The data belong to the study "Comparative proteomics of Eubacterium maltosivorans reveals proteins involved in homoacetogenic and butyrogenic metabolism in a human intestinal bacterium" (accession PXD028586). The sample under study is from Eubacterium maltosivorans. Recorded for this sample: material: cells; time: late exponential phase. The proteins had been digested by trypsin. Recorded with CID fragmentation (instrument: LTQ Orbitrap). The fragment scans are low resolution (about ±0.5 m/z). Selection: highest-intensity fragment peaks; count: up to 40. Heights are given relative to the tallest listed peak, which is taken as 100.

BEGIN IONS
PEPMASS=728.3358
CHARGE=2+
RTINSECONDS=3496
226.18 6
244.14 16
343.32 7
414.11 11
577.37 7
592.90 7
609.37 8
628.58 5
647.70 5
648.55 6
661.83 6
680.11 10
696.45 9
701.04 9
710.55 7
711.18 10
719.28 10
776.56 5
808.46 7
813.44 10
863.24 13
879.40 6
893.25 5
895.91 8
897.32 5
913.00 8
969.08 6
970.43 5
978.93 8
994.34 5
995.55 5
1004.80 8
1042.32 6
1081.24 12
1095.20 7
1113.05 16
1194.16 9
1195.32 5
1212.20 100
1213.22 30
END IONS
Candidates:
#1 GGMESMSGAAYAVPK (prob. 0.99)
Mods: none | Formula: C61H98N16O21S2 | Monoisotopic mass: 1454.6534 Da | Intensity explained: 64% | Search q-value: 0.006 | Protein match: Acetyl-CoA acetyltransferase (CPZ25_015195, A0A4V1GMA6) | Position in protein: 114-128 | Organism: Eubacterium maltosivorans | Measured neutral mass: 1454.657 Da | Cleavage: one end was not made by the enzyme | Order not shown by the fragments: G1-E4, G8-A10, P14-K15
Fragment ions: y_2-H2O (226.18); y_2 (244.14); y_3 (343.32); y_4 (414.11); y_5 (577.37); b_6 (592.90); b_7 (680.11); y_9 (863.24); b_10 (879.40); y_10 (994.34); b_11 (1042.32); y_11 (1081.24); b_12-H2O (1095.20); b_12 (1113.05); b_13-H2O (1194.16); b_13-H2O isotope (1195.32); b_13 (1212.20); b_13 isotope (1213.22)